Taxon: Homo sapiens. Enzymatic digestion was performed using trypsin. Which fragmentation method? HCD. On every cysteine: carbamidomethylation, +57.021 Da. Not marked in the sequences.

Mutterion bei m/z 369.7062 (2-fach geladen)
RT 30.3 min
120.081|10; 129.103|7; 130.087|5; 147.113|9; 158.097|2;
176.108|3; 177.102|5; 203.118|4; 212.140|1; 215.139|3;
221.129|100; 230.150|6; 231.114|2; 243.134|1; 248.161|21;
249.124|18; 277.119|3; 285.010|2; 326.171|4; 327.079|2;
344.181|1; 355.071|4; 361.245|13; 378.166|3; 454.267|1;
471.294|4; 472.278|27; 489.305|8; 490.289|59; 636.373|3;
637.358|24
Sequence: TFQ[Deamidated]ITK
Match confidence: about even
Alternative assignments: TFQ[Deamidated]LTK - about even
The sequence fits with Ile and with Leu.
Measured neutral mass: 737.398 Da
Assignments under the best match:
120.081|10 [imm(F)]; 129.103|7 [y1-H2O+]; 130.087|5 [y1-NH3+]; 147.113|9 [y1+]; 158.097|2 [?];
176.108|3 [?]; 177.102|5 [?]; 203.118|4 [?]; 212.140|1 [?]; 215.139|3 [int. IT];
221.129|100 [a2+]; 230.150|6 [y2-H2O+]; 231.114|2 [b2-H2O+]; 243.134|1 [int. Q[Deamidated]I]; 248.161|21 [y2+];
249.124|18 [b2+]; 277.119|3 [int. FQ[Deamidated]]; 285.010|2 [?]; 326.171|4 [int. Q[Deamidated]IT-H2O]; 327.079|2 [?];
344.181|1 [int. Q[Deamidated]IT]; 355.071|4 [?]; 361.245|13 [y3+]; 378.166|3 [b3+]; 454.267|1 [?];
471.294|4 [?]; 472.278|27 [y4-H2O+]; 489.305|8 [?]; 490.289|59 [y4+]; 636.373|3 [?];
637.358|24 [y5+]